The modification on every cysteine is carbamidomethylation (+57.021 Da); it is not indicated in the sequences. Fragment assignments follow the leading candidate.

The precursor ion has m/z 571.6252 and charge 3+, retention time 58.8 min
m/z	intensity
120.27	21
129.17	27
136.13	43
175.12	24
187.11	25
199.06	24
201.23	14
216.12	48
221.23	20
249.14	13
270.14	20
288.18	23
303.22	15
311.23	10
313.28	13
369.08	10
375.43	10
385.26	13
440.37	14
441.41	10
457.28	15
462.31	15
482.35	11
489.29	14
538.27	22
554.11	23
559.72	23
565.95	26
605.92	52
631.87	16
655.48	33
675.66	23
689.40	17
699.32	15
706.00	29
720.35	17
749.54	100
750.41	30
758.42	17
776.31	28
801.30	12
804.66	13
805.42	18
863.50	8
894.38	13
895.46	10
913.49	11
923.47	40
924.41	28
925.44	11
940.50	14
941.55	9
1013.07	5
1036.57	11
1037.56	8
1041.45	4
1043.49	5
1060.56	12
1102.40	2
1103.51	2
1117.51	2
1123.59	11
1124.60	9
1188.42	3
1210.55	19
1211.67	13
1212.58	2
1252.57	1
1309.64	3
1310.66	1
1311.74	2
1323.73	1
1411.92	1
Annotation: 175.12 = y1 | 199.06 = b2-NH3 | 216.12 = b2 | 303.22 = y2 | 375.43 = y9+++ | 462.31 = y7++ | 489.29 = y3 | 565.95 = precursor-H2O+++ | 605.92 = y10++ | 655.48 = y11++ | 689.40 = y5 | 706.00 = y12++ or b13++ | 749.54 = y13++ | 758.42 = y6-H2O | 776.31 = y6 | 923.47 = y7 | 924.41 = y7 13C | 1036.57 = y8 | 1037.56 = y8 13C | 1123.59 = y9 | 1124.60 = y9 13C | 1210.55 = y10 | 1211.67 = y10 13C | 1309.64 = y11 | 1310.66 = y11 13C
Proposed sequence: SQSTVSSIFSEAWKR, 0.99
Modified residues: none
Chemical formula: C75H117N21O25
Theoretical neutral mass: 1711.8529 Da
Precursor error: +0.5 ppm
Matched intensity: 48%
Bonds covered: 11 of 14
Source protein: Ras association (RalGDS/AF-6) and pleckstrin homology domains 1 (Raph1, F2Z3U3)
Position in protein: 570-584
Measured neutral mass: 1711.854 Da
Order not fixed by the main ion series: S1-Q2, S3-T4, E11-A12

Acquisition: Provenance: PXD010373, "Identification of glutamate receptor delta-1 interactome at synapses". The sample under study is from Mus musculus. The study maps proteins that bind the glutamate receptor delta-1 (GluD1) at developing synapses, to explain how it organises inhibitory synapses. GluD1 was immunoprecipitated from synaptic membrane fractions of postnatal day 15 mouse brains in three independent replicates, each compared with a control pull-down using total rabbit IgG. Recorded for this sample: strain: Swiss; material: brain synaptic membrane fraction; time: postnatal day 15; extract: immunoprecipitation, on-bead tryptic digest. Proteins were digested with trypsin. Fragmentation was carried out by HCD, with Orbitrap Fusion Lumos as the instrument. The fragment scans are low resolution (about ±0.5 m/z).